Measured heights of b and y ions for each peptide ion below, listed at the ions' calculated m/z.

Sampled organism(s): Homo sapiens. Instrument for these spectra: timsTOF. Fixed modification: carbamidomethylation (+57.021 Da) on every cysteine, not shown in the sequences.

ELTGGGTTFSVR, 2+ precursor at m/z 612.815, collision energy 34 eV
609.336|80(y5)  616.294|29(b7)  710.383|69(y6)  767.405|23(y7)  824.426|29(y8)  881.448|100(y9)  982.495|44(y10)

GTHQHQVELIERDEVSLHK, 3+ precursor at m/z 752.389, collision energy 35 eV
424.194|66(b4)  484.288|100(y4)  492.267|61(y8++)  561.253|49(b5)  583.356|19(y5)  613.330|61(y10++)  669.872|87(y11++)  772.384|39(b13++)
783.928|40(y13++)  788.380|24(b7)  836.906|72(b14++)  847.957|63(y14++)  886.440|55(b15++)  916.487|81(y15++)  929.956|43(b16++)  980.516|51(y16++)
986.498|59(b17++)

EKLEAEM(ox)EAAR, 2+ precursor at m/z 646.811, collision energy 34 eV
258.145|74(b2)  371.229|89(b3)  500.271|100(b4)  593.271|34(y5)  700.351|50(b6)  722.314|88(y6)  793.351|56(y7)  922.393|71(y8)
1035.478|51(y9)  1118.503|61(b10)

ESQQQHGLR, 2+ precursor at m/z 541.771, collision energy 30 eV
345.224|67(y3)  482.283|100(y4)  601.258|12(b5)  610.342|71(y5)  738.317|36(b6)  738.401|34(y6)  866.459|27(y7)  953.491|7(y8)

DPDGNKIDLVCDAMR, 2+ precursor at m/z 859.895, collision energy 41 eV
377.197|100(y3)  499.178|61(b5)  627.273|39(b6)  652.254|52(y5)  740.357|49(b7)  751.323|64(y6)  855.384|46(b8)  864.407|56(y7)
968.468|52(b9)  979.434|90(y8)  1092.518|45(y9)  1220.613|8(y10)

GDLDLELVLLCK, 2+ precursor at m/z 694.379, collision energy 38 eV
286.140|31(b3)  307.143|65(y2)  401.167|100(b4)  420.228|69(y3)  514.251|44(b5)  533.312|88(y4)  632.380|83(y5)  643.293|27(b6)
745.464|88(y6)  756.377|35(b7)  855.446|23(b8)  874.507|39(y7)  968.530|3(b9)  987.591|46(y8)  1102.618|25(y9)  1215.702|13(y10)

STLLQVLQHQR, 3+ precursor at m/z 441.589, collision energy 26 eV
390.727|73(y6++)  440.236|79(y3)  454.757|44(y7++)  511.299|94(y8++)  567.841|78(y9++)  568.295|44(y4)  681.379|33(y5)  780.448|100(y6)
908.506|59(y7)  1021.590|50(y8)

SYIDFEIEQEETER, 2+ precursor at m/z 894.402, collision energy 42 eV
251.103|47(b2)  364.187|40(b3)  405.209|100(y3)  479.214|21(b4)  534.252|82(y4)  626.282|45(b5)  663.294|54(y5)  755.325|57(b6)
791.353|39(y6)  920.396|74(y7)  997.451|33(b8)  1033.480|50(y8)  1162.522|48(y9)  1309.591|32(y10)  1424.618|27(y11)

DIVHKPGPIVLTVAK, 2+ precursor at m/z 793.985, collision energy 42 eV
328.187|36(b3)  418.266|38(y4)  465.246|40(b4)  531.350|50(y5)  593.341|100(b5)  630.419|11(y6)  690.393|20(b6)  747.415|45(b7)
840.555|20(y8)  897.577|19(y9)  994.630|66(y10)  1056.620|14(b10)  1122.724|20(y11)  1270.752|14(b12)

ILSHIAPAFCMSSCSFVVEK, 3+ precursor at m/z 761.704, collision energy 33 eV
451.266|89(b4)  708.344|39(b13++)  803.477|96(b8)  868.423|66(y7)  905.410|69(b16++)  950.546|49(b9)  955.455|100(y8)  985.452|56(y17++)
1042.487|51(y9)  1110.576|40(b10)  1173.528|71(y10)

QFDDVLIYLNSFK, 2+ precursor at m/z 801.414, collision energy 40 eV
276.134|76(b2)  495.256|61(y4)  605.257|9(b5)  608.340|76(y5)  718.341|48(b6)  771.404|83(y6)  831.425|51(b7)  884.488|55(y7)
997.572|100(y8)  1473.762|51(y12)

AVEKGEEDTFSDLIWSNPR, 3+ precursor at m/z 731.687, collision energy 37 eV
272.172|49(y2)  300.155|61(b3)  429.696|54(b8++)  443.251|61(y7++)  473.247|60(y4)  485.272|45(b5)  659.326|66(y5)  858.384|36(b8)
885.494|34(y7)  959.432|100(b9)  1106.500|18(b10)  1193.532|26(b11)

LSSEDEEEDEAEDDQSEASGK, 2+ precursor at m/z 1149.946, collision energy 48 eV
362.203|97(y4)  532.225|39(b5)  578.278|100(y6)  661.268|10(b6)  706.337|65(y7)  790.310|51(b7)  821.364|92(y8)  919.353|65(b8)
936.391|88(y9)  1065.433|42(y10)  1163.422|67(b10)  1265.513|15(y12)  1363.502|44(b12)  1478.529|20(b13)  1509.582|10(y14)

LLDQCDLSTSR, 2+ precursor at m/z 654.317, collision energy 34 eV
342.202|100(b3)  363.199|36(y3)  450.231|57(y4)  470.261|38(b4)  563.315|53(y5)  630.292|27(b5)  678.342|18(y6)  745.319|51(b6)
838.372|36(y7)  966.431|45(y8)  1081.458|30(y9)